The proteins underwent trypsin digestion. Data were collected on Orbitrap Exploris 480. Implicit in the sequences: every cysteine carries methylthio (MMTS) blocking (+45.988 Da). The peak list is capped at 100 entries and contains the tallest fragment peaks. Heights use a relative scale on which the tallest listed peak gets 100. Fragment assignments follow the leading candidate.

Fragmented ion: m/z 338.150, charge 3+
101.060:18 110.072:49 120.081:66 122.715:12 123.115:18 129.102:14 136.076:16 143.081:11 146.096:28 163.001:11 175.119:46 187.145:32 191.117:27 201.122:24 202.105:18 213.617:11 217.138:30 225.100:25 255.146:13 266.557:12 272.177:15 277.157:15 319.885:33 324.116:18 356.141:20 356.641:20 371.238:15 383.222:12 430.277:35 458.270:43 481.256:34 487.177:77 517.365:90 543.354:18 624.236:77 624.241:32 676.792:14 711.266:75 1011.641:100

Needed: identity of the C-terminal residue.
R, arginine.

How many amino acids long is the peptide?
Peptide length = 8 residues.

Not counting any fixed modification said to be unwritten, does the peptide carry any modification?
No modification to report.

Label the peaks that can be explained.
175.119 (y1 +R), 324.116 (y2 +C), 487.177 (y3 +Y), 624.236 (y4 +H), 711.266 (y5 +S), 356.141 (y5++), 110.072 (Imm-H), 136.076 (Imm-Y)

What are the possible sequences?
TSLSHYCR
Estimated confidence: 99%

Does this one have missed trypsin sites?
No site was missed.